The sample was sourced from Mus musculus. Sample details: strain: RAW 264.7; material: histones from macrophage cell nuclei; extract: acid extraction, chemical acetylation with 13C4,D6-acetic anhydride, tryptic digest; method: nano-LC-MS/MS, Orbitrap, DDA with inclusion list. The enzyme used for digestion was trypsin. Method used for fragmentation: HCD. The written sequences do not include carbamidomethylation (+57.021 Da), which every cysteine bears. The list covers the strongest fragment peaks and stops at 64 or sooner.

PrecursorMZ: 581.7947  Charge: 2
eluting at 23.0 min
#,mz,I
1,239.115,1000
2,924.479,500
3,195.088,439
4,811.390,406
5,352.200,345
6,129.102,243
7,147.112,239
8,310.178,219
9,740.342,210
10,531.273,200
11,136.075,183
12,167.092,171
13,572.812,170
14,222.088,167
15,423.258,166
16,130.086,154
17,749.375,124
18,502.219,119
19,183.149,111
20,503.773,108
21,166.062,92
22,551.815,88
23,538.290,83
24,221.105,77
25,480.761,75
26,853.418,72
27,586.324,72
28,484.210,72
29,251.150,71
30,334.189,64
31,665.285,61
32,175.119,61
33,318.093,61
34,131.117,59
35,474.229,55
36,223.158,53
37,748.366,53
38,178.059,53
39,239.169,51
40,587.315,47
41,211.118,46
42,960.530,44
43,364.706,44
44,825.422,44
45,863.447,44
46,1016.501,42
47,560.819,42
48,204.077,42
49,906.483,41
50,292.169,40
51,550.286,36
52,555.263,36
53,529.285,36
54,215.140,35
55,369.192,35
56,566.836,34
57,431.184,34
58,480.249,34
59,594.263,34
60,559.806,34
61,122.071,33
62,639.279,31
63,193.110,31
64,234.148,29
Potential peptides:
1. THLASDDLYK (confidence 0.99)
Modifications: none
Elemental formula: C51H79N13O18
Monoisotopic mass: 1161.5666 Da
Precursor mass error: +7.1 ppm
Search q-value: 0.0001
Protein's organism: Mus musculus
Neutral mass: 1161.575 Da
Marked peaks:
| m/z | ion |
|---|---|
| 129.102 | y1-H2O |
| 130.086 | y1-NH3 |
| 136.075 | Y immonium |
| 147.112 | y1 |
| 211.118 | a2 |
| 221.105 | b2-H2O |
| 223.158 | int HL-CO |
| 239.115 | b2 |
| 251.150 | int HL |
| 292.169 | y2-H2O |
| 310.178 | y2 |
| 318.093 | int SDD |
| 334.189 | b3-H2O |
| 352.200 | b3 |
| 423.258 | y3 |
| 531.273 | y9²⁺ |
| 538.290 | y4 |
| 740.342 | y6 |
| 811.390 | y7 |
| 853.418 | b8 |
| 924.479 | y8 |